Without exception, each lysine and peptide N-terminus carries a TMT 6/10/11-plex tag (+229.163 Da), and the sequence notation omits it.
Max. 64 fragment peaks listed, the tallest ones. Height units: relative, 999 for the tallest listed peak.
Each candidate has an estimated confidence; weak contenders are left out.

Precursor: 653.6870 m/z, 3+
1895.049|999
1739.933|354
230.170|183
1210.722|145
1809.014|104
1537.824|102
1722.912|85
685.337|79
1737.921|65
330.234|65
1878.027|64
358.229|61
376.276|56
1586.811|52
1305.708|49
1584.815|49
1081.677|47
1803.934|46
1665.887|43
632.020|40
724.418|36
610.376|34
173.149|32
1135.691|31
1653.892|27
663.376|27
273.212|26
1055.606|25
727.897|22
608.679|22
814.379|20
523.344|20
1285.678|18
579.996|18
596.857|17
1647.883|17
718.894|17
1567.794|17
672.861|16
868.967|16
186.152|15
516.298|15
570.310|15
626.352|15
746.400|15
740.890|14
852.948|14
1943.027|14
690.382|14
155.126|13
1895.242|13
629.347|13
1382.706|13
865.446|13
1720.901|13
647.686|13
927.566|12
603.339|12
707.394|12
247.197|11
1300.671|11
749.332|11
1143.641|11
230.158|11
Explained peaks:
230.170	tag ion
1210.722	y6
1537.824	y9-CH4SO
685.337	b4-CH4SO
330.234	a1
358.229	b1
376.276	y1
1081.677	y5
724.418	y4
610.376	y3
663.376	y7 2+
727.897	y8 2+
814.379	b5-CH4SO
523.344	y2
1285.678	b7-CH4SO
596.857	y6-H2O 2+
718.894	y8-H2O 2+
570.310	b3-CH4SO
647.686	parent-H2O 3+
707.394	y4-NH3
749.332	b4
Proposed sequence: QM[+15.9949]EDEKNSFK (firm)
Modifications: oxidation on M2
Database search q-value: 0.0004
Source protein: Myosin-9 (MYH9, Q258K2)
Taxon: Canis lupus
Observed mass: 1958.039 Da
Order not fixed by the main ion series: none

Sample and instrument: Sample: Canis lupus familiaris. Time-resolved APEX2 proximity proteomics of ZO-1 in MDCK-II cells after a calcium switch, to follow how tight junction composition changes during belt assembly. Samples are compared with the calcium-depleted state (time zero) using TMT10plex labelling. Recorded for this sample: strain: MDCK-II. Enzyme: trypsin. MS used: Orbitrap Fusion Lumos.